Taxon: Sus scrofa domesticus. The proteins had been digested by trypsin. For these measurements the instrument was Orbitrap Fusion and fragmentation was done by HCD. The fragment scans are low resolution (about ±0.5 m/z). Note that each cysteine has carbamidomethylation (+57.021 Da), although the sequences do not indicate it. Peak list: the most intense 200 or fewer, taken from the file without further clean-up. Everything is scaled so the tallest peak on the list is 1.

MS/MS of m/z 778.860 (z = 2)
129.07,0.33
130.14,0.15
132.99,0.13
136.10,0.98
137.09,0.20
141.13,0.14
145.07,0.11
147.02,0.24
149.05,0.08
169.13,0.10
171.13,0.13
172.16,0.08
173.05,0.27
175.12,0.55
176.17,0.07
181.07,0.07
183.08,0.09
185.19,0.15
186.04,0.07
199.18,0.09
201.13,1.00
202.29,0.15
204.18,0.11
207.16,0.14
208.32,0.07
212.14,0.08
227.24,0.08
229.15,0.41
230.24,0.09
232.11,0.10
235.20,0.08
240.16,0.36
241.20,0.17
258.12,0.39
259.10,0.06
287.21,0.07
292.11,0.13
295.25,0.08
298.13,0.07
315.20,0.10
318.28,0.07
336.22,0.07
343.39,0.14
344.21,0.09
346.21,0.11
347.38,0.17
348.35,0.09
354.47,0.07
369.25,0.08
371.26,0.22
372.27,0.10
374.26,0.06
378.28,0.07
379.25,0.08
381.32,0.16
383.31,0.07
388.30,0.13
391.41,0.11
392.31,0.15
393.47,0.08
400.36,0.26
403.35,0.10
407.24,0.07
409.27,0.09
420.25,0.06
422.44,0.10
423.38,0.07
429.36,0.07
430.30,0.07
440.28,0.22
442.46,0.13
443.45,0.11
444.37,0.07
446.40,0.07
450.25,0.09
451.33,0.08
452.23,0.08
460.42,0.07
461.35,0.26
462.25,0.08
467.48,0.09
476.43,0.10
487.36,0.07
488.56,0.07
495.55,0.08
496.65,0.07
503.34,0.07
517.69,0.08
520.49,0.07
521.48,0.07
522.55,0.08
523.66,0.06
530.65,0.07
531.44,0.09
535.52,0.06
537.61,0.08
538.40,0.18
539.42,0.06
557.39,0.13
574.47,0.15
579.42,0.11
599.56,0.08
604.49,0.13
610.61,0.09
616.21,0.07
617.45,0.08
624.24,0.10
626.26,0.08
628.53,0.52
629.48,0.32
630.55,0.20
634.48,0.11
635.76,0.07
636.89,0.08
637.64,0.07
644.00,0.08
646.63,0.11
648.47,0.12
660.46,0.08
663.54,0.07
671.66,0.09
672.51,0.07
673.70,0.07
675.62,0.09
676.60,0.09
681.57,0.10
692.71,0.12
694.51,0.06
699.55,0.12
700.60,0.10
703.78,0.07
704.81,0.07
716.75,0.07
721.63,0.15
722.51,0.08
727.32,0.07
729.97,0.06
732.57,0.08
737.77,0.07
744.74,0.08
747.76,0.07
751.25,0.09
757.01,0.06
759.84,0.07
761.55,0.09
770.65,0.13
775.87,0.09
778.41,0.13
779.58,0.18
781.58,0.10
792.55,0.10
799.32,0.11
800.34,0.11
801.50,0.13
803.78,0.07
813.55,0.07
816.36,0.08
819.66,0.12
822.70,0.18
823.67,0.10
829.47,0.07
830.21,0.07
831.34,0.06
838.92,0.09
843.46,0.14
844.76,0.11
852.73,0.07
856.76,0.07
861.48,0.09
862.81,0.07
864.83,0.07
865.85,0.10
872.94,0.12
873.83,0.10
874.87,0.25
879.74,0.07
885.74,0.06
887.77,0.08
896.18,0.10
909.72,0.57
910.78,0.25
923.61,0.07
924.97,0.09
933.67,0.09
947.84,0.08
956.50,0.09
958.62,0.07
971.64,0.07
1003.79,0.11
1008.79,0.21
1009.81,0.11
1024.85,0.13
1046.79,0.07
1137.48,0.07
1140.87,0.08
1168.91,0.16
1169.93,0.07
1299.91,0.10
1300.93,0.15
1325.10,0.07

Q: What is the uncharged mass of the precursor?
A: 1555.705 Da, where the mass equals 2 times (m/z − 1.00728).

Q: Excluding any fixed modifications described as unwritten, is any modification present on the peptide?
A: None.

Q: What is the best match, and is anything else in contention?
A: EQMCVSTFLNAEK
Posterior probability: 99%
Lower-ranked matches: none

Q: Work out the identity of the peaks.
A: y1-H2O 129.07, b2-H2O 240.16, b2 258.12, y3 347.38, b3-H2O 371.26, y4 461.35, y4 isotope 462.25, b4-H2O 531.44, y5 574.47, b5 648.47, y6 721.63, y6 isotope 722.51, y7 822.70, y7 isotope 823.67, y8 909.72, y8 isotope 910.78, y9 1008.79, y9 isotope 1009.81, y10 1168.91, y10 isotope 1169.93, y11 1299.91

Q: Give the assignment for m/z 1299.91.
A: Ion y11 is the peak at m/z 1299.91: the last 11 residues (MCVSTFLNAEK), charge 1+.

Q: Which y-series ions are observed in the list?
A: y3, y4, y5, y6, y7, y8, y9, y10 and y11.

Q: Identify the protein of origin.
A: Disintegrin and metalloproteinase domain-containing protein 5-like (A0A5G2QTR7), residues 563 to 575; it is shared, with other genes numbering 6.

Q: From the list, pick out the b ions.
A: b2 and b5.